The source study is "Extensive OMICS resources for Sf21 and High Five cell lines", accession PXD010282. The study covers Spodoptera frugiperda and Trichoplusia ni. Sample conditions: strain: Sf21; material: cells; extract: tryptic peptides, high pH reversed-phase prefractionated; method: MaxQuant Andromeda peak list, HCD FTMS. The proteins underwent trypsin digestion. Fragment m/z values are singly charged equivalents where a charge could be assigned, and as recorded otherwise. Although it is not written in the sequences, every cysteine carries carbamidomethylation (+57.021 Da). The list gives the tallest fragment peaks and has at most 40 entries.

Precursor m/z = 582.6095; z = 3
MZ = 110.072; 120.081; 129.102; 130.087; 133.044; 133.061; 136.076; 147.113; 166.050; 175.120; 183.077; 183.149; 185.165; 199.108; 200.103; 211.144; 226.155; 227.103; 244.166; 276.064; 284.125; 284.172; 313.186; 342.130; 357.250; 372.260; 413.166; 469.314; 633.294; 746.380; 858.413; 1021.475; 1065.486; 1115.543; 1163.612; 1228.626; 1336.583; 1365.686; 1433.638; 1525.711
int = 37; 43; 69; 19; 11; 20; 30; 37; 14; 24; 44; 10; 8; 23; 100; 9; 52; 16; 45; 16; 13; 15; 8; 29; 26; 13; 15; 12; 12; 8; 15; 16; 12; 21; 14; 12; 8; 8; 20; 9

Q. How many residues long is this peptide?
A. 15 residues.

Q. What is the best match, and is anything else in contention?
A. {"AQLPEDAYCDNPKPK": 0.99}

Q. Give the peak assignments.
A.
- y1, 147.113
- y2, 244.166
- y3, 372.260
- y4, 469.314
- y7, 858.413
- y8, 1021.475
- y11, 1336.583
- y12, 1433.638
- b2, 200.103
- b3, 313.186
- y1-H2O, 129.102
- y1-NH3, 130.087
- y2-H2O, 226.155
- b2-NH3, 183.077
- LP-CO internal, 183.149
- PE-CO internal, 199.108
- LP internal, 211.144
- PE internal, 227.103
- CD internal, 276.064
- PED internal, 342.130
- PEDA internal, 413.166
- immonium C(cam), 133.044
- immonium Y, 136.076

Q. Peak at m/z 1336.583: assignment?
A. m/z 1336.583 is assigned as y11, that is, the last 11 residues (EDAYCDNPKPK), charge 1+.

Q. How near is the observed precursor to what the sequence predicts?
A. The computed m/z is 582.6103; the error is therefore -1.4 ppm.

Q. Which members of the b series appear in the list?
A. b2 and b3.